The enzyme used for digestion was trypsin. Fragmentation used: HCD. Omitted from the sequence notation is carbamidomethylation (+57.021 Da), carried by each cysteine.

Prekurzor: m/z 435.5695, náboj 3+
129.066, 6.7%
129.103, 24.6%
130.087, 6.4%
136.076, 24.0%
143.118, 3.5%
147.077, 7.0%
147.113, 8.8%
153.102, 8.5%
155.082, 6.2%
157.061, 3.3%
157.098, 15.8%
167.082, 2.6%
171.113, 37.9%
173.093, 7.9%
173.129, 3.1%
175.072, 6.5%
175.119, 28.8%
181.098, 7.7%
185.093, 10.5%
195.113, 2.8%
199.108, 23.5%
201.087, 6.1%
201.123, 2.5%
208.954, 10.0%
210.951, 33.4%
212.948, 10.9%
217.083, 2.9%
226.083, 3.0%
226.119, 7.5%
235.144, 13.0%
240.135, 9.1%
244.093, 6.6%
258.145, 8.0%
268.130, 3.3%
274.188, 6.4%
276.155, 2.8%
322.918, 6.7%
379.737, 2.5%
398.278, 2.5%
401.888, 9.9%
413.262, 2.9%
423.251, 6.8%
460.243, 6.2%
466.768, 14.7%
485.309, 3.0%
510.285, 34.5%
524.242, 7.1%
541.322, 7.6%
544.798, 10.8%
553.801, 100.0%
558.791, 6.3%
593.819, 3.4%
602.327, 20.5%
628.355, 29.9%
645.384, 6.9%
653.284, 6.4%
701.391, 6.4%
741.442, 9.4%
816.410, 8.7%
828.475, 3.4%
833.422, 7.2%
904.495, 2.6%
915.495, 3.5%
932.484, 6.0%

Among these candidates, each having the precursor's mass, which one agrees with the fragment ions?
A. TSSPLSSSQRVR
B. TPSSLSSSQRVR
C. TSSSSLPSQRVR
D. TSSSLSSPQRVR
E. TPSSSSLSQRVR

The peptide is TPSSSSLSQRVR (E). b and y ion matches: 5 for A, 8 for B, 4 for C, 3 for D and 10 for E.

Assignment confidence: 0.99
Interpreted peaks:
y1: 175.119
y2: 274.188
y5: 645.384
y6++: 379.737
y7++: 423.251
y8++: 466.768
y9++: 510.285
y10++: 553.801
y11++: 602.327
y11+++: 401.888
b2: 199.108
y3-NH3: 413.262
y4-NH3: 541.322
y5-NH3: 628.355
y6-NH3: 741.442
y7-NH3: 828.475
y8-NH3: 915.495
y10-H2O++: 544.798
y11-NH3++: 593.819
b2-H2O: 181.098
b3-H2O: 268.130
a2: 171.113
a3: 258.145
int(SS-CO): 147.077
int(SS-H2O): 157.061
int(PS-CO): 157.098
int(PS-H2O): 167.082
int(SL-CO): 173.129
int(SS): 175.072
int(PS): 185.093
int(SL): 201.123